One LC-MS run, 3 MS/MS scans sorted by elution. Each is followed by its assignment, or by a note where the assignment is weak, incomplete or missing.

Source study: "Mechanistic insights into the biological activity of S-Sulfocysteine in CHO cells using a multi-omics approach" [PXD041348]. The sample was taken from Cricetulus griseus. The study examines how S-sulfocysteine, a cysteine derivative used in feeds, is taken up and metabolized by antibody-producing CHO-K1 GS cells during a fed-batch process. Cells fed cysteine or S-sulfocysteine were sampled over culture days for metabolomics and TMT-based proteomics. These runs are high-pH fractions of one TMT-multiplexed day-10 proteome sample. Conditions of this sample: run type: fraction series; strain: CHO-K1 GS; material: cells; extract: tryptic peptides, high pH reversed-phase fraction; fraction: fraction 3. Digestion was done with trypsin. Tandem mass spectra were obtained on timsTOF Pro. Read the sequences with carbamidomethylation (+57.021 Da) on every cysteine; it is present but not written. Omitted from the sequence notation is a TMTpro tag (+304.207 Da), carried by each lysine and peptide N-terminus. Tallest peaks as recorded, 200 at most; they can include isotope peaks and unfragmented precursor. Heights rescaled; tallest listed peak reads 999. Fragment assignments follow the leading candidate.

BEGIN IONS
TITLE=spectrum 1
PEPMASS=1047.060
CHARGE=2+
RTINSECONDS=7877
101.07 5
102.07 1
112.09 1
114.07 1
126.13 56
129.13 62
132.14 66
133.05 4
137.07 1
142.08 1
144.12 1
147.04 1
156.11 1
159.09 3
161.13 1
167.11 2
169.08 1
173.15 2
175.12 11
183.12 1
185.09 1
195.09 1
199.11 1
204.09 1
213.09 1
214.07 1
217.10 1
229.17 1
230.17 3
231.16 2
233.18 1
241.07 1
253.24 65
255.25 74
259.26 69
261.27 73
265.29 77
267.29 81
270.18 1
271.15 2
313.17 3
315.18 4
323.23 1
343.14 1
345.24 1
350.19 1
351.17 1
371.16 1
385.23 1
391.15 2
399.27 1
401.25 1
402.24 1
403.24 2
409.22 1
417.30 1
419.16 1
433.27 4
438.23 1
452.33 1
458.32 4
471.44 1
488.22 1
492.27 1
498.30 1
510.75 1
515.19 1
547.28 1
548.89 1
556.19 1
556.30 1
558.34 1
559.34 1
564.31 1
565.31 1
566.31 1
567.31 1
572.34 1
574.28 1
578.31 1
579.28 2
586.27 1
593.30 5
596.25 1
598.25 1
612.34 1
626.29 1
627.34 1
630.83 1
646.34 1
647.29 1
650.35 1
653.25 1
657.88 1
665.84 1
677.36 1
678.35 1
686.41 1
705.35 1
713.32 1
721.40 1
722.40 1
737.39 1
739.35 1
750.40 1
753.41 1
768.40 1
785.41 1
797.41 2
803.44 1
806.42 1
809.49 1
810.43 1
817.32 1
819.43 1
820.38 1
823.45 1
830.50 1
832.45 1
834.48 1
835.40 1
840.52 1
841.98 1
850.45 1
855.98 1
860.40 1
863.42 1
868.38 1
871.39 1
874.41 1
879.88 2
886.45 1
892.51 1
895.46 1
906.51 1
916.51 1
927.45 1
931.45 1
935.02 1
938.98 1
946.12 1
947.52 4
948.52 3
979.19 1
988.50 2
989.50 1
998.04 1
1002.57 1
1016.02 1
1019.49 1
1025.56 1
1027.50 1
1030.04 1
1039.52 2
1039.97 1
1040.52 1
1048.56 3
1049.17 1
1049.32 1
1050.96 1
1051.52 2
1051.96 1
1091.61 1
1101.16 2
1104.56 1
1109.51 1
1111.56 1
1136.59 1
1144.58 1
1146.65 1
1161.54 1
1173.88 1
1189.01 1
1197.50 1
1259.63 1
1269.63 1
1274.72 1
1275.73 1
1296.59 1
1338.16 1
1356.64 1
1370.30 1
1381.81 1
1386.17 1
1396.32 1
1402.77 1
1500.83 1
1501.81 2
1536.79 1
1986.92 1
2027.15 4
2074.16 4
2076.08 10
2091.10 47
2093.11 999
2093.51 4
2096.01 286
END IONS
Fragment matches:
Imm-R-NH3	112.09
reporter ion	126.13
reporter ion	129.13
reporter ion	132.14
y1	175.12
y2-H2O	271.15
y3-NH3	385.23
y3	402.24
b1	433.27
y5	558.34
y5 13C	559.34
a2	565.31
a2 13C	566.31
a2 13C2	567.31
b2	593.30
y6	721.40
y7	834.48
y11	1146.65
b9	1259.63
y12	1274.72
y12 13C	1275.73
y14	1500.83
precursor	2093.11
Candidate: QCPEQVVGGIYGVLNR (0.60); else something else (0.40)
Observed mass: 2092.105 Da

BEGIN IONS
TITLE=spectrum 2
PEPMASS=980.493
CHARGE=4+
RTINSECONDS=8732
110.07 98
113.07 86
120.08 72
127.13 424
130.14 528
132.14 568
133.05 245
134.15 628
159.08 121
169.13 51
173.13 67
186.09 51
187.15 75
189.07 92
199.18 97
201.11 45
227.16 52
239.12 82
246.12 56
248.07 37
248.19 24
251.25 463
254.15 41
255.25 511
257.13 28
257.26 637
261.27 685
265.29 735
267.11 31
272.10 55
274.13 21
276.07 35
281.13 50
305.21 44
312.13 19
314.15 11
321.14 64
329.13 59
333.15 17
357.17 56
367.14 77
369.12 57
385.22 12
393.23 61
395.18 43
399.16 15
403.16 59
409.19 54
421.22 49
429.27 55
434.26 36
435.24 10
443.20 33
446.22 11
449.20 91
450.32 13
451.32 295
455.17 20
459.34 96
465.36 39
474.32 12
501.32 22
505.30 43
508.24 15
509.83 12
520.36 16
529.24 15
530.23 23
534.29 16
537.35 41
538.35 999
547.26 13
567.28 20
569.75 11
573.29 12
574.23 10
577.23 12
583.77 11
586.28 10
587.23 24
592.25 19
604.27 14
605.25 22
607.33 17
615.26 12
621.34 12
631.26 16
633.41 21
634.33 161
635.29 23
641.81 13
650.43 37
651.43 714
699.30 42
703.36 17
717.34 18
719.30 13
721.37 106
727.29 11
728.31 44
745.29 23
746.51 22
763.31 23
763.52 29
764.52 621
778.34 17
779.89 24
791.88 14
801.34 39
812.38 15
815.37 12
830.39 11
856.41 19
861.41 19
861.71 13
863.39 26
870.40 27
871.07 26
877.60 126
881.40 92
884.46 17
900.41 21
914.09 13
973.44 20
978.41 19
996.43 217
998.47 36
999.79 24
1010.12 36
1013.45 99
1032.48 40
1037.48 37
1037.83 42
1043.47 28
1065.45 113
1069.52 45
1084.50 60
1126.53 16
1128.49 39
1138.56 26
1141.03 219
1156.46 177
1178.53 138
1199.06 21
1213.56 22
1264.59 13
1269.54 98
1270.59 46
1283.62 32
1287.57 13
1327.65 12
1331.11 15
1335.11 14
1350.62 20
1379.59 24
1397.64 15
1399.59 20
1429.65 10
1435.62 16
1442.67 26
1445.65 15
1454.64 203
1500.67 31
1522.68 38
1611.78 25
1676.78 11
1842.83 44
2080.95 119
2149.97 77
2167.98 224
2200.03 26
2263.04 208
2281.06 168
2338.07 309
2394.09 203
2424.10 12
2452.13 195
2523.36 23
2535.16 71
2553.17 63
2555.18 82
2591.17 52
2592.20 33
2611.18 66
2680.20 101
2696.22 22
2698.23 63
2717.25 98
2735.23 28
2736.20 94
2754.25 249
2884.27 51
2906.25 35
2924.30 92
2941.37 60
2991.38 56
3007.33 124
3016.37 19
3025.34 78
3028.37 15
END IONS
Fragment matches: nothing assigned
Candidate: no confident match
Observed mass: 3917.943 Da

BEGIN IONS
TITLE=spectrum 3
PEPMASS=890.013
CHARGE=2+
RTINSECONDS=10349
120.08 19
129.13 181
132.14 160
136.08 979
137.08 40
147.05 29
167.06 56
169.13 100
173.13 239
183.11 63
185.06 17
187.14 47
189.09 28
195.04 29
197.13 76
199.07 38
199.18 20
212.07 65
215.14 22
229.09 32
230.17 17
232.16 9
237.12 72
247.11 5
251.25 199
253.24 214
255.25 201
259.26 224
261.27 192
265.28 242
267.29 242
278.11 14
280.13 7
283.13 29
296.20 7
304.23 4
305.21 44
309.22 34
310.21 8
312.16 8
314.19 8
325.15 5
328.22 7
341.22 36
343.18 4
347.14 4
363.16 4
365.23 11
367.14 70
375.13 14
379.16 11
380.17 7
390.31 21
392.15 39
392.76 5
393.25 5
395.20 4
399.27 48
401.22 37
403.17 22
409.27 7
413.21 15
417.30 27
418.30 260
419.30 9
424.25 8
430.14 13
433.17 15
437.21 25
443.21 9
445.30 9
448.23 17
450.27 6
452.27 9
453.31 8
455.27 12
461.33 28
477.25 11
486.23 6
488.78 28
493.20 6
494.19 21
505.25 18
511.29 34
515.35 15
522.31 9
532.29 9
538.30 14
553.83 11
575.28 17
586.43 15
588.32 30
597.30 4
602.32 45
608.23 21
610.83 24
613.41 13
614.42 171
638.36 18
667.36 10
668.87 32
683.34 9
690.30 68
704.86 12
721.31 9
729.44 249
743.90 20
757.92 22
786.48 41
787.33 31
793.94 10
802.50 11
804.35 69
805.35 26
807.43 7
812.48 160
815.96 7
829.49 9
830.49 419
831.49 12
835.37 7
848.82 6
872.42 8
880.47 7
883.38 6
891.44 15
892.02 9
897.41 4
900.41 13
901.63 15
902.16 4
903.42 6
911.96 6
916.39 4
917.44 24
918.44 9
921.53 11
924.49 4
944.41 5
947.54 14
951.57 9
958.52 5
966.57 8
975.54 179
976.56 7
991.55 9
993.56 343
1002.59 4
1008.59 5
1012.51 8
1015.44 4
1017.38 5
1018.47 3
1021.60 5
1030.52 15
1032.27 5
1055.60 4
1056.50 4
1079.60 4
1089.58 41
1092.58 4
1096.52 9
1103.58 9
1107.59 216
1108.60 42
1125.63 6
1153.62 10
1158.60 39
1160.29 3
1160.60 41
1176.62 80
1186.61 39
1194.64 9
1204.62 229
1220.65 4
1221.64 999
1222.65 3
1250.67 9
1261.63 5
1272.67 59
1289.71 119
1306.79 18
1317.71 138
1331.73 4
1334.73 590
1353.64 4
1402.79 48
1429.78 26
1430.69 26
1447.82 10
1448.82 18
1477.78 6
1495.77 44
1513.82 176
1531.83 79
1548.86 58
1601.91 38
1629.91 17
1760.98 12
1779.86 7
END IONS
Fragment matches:
reporter ion	129.13
reporter ion	132.14
Imm-Y	136.08
Imm-Y 13C	137.08
PV-CO internal	169.13
LT-CO internal	187.14
PV internal	197.13
LT internal	215.14
NN internal	229.09
YN internal	278.11
tag ion	305.21
ILT internal	328.22
NIL internal	341.22
TYN internal	379.16
a1	390.31
YNN internal	392.15
b1	418.30
b1 13C	419.30
y4	445.30
TYNN internal	493.20
DTYN internal	494.19
b2	515.35
a3	586.43
b3	614.42
PVDTYN internal	690.30
b4	729.44
y7	786.48
a5	802.50
b5-H2O	812.48
b5	830.49
b5 13C	831.49
b6-H2O	975.54
b6-H2O 13C	976.56
b6	993.56
a7	1079.60
b7-H2O	1089.58
b7	1107.59
b7 13C	1108.60
b8-NH3	1204.62
b8	1221.64
b8 13C	1222.65
b9-NH3	1317.71
b9	1334.73
b10	1447.82
b11-NH3	1531.83
b11	1548.86
b12-H2O	1629.91
Candidate: IPVDTYNNILTVL (0.99)
Molecular formula: C76[13C]7H136N16[15N]2O24; Calculated monoisotopic mass: 1778.0150 Da; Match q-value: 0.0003; Observed mass: 1778.011 Da